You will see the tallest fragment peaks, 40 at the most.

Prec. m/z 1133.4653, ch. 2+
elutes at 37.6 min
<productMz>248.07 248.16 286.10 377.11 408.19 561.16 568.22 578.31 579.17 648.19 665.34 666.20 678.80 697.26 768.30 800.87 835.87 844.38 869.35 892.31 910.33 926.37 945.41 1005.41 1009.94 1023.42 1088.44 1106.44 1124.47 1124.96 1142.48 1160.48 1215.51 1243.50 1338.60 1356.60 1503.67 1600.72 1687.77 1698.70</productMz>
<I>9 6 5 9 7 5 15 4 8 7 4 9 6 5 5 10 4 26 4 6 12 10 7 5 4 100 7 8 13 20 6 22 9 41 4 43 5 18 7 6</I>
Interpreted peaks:
248.16 → y2 +TK
408.19 → y3 +C[Carbamidomethyl]
568.22 → y4 +C[Carbamidomethyl]
697.26 → y5 +E
768.30 → y6 +A
869.35 → y7 +T
926.37 → y8 +G
1023.42 → y9 +P
1160.48 → y10 +H
1356.60 → y12 +PV
678.80 → y12 2+
1503.67 → y13 +F
1600.72 → y14 +P
800.87 → y14 2+
1687.77 → y15 +S
844.38 → y15 2+
945.41 → y17 2+ +SN[Deamidated]
1009.94 → y18 2+ +E
248.07 → b2 +SC[Carbamidomethyl]
377.11 → b3 +E
579.17 → b5 +SN[Deamidated]
666.20 → b6 +S
910.33 → b8 +PF
1106.44 → b10 +PV
1243.50 → b11 +H
1698.70 → b16
1005.41 → y9-H2O
1142.48 → y10-H2O
1338.60 → y12-H2O
835.87 → y15-NH3 2+
561.16 → b5-H2O
648.19 → b6-H2O
892.31 → b8-H2O
1088.44 → b10-H2O
1215.51 → a11
1124.47 → precursor-H2O 2+
1124.96 → precursor-NH3 2+
578.31 → internal-PFPVH
What it could be:
1. SC[Carbamidomethyl]ESN[Deamidated]SPFPVHPGTAEC[Carbamidomethyl]C[Carbamidomethyl]TK (98%)
Chemical formula: C92H140N26O35S3; Monoisotopic mass: 2264.9137 Da; Bond coverage: 15 of 19; From protein: Vitamin D-binding protein (GC, P02774); Location: 95-114; Protein's organism: Homo sapiens; Observed mass: 2264.916 Da

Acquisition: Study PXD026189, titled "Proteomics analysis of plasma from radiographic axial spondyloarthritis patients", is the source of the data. Sample origin: Homo sapiens. Sample details: material: depleted plasma; treatment: adalimumab; clinical group: axial spondyloarthritis, responder. Protease for the digest: trypsin. Acquired on Q Exactive HF.